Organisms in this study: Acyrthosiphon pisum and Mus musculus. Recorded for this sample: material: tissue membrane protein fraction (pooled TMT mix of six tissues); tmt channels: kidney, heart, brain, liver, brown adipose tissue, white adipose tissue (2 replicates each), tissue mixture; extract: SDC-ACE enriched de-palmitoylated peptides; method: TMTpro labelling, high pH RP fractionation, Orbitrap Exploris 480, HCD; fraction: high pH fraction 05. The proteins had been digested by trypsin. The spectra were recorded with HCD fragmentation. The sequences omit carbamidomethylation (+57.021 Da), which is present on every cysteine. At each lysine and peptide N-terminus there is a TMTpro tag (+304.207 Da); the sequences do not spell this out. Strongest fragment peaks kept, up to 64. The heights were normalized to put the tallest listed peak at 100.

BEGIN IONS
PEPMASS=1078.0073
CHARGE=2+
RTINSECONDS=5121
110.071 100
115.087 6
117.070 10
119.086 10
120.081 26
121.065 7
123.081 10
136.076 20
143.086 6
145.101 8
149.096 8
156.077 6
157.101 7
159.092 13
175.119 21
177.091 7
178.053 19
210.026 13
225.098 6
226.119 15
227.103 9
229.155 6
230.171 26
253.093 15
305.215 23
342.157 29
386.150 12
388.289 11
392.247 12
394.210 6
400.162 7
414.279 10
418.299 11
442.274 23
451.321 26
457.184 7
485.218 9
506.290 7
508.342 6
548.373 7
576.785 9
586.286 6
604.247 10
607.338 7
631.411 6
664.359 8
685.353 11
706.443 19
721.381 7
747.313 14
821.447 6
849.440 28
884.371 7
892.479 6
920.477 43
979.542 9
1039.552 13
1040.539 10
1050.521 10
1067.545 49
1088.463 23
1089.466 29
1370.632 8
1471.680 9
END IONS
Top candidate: SNTGGQAFPQCVFDHW
Chance of being right: 99%
Other contenders: -
Modifications: only the fixed ones
Chemical formula: C90[13C]7H136N24[15N]2O28S
Error: +4.0 ppm
Explained intensity: 57%
Cleavages seen: 11 of 15
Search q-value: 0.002
Observed mass: 2154.000 Da
Specificity: one end was not made by the enzyme
Peak assignments:
imm(H): 110.071
imm(F): 120.081
imm(W): 159.092
internal-DH-28: 225.098
internal-PQ: 226.119
internal-DH: 253.093
whole tag: 305.215
y2: 342.157
internal-PQC: 386.150
b1: 392.247
internal-FDH: 400.162
y3: 457.184
internal-PQCV: 485.218
b2: 506.290
y4: 604.247
b3: 607.338
b4: 664.359
b5: 721.381
internal-PQCVFD: 747.313
a6: 821.447
b6: 849.440
a7: 892.479
b7: 920.477
a8: 1039.552
b8-17: 1050.521
b8: 1067.545
y8: 1088.463
y8 13C: 1089.466